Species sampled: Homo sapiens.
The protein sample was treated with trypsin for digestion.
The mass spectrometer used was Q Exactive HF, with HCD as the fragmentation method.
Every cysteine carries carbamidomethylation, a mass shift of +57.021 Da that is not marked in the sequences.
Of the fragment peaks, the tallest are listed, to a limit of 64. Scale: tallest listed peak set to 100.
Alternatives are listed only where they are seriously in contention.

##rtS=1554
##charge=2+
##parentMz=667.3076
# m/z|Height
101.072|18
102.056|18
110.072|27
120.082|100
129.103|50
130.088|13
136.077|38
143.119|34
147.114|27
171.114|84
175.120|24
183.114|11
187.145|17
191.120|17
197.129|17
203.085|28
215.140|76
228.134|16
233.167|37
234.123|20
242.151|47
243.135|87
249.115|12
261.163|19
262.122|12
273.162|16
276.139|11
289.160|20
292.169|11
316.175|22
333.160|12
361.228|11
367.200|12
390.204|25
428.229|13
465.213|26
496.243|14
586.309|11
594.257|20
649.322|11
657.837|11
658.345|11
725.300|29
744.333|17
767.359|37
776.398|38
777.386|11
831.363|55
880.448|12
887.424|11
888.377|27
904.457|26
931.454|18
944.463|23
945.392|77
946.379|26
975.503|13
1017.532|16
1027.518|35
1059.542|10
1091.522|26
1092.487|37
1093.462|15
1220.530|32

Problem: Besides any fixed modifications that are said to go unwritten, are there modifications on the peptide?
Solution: No, none.

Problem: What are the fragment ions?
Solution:
ion	m/z
y1	147.114
y4	465.213
y5	594.257
y6	725.300
y8	945.392
b2	171.114
b3	242.151
y1-18	129.103
y1-17	130.088
b5-18	428.229
a2	143.119
int GAFG	333.160
imm(E)	102.056
imm(F)	120.082
imm(Y)	136.077

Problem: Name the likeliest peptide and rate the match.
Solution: IGAFGYMECSAK (prob. 0.99)